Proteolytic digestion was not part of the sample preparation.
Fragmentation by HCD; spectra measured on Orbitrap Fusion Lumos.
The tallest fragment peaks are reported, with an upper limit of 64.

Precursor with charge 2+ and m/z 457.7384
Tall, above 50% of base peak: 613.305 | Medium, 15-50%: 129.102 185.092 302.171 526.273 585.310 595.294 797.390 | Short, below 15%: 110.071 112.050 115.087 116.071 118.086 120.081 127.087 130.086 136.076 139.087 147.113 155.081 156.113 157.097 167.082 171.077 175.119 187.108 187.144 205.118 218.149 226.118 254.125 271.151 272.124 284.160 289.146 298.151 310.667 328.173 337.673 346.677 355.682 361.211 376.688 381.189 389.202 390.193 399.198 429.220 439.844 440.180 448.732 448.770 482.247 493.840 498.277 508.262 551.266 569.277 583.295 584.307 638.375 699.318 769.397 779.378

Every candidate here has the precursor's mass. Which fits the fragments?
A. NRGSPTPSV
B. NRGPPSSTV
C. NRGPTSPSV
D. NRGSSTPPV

NRGPTSPSV, listed as C.

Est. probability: 99%
Identified fragments: 118.086 y1 | 127.087 internal-GP-28 | 155.081 internal-GP | 157.097 internal-SP-28 | 167.082 internal-SP-18 | 185.092 internal-SP | 187.108 y2-18 | 205.118 y2 | 254.125 b2-17 | 271.151 b2 | 272.124 internal-SPS | 284.160 y3-18 | 298.151 b6-18^2 | 302.171 y3 | 328.173 b3 | 346.677 b7-18^2 | 355.682 b7^2 | 389.202 y4 | 390.193 b8-18^2 | 399.198 b8^2 | 448.732 precursor-18^2 | 498.277 a5 | 508.262 b5-18 | 526.273 b5 | 585.310 a6 | 595.294 b6-18 | 613.305 b6 | 769.397 a8 | 779.378 b8-18 | 797.390 b8